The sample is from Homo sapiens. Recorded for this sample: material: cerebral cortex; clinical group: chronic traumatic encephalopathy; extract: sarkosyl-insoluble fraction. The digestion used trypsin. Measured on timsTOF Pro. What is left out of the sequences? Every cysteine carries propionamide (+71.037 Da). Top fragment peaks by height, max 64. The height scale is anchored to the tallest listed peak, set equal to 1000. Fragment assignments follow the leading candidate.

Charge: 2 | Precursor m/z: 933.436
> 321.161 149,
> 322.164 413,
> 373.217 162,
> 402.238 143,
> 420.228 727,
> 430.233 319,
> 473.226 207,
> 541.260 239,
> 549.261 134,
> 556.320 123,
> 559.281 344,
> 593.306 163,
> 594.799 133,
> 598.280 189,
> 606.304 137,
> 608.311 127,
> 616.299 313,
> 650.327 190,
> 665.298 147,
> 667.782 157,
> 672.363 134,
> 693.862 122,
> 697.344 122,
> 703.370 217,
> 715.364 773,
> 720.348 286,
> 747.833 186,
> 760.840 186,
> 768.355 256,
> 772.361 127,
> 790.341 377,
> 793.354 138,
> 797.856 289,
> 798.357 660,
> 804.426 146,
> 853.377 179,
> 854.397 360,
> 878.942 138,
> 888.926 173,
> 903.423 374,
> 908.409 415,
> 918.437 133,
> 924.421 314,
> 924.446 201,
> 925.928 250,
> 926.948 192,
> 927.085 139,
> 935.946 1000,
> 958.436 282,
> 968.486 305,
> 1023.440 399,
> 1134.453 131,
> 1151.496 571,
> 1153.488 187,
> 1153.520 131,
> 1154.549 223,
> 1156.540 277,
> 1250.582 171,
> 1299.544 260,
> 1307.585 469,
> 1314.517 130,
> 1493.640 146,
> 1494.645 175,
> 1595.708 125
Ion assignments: 321.161 [y2+ +CK]; 420.228 [y3+ +V]; 606.304 [y4+ +W]; 720.348 [y5+ +N]; 908.409 [y7+ +GM]; 1023.440 [y8+ +D]; 1151.496 [y9+ +Q]; 1250.582 [y10+ +V]; 1307.585 [y11+ +G]; 1493.640 [y13+ +GE]; 797.856 [y14++ +T]; 854.397 [y15++ +L]; 430.233 [b5+]; 559.281 [b6+ +E]; 616.299 [b7+ +G]; 715.364 [b8+ +V]; 958.436 [b10+ +QD]; 1134.453 [y9-NH3+]; 541.260 [b6-H2O+]; 598.280 [b7-H2O+]; 697.344 [b8-H2O+]; 402.238 [a5+]; 924.421 [p-H2O++]; 1494.645 [y13+ 13C]
Possible peptides: {"SALTGEGVQDGMNWVCK": "99%"}
PTMs: only the fixed ones
Share of listed intensity explained: 46%
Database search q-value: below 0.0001
Source protein: ADP-ribosylation factor-like protein 3 (ARL3, P36405)
Taxon: Homo sapiens
Observed mass: 1864.857 Da
Order taken from the database: S1-A2, G11-M12, C16-K17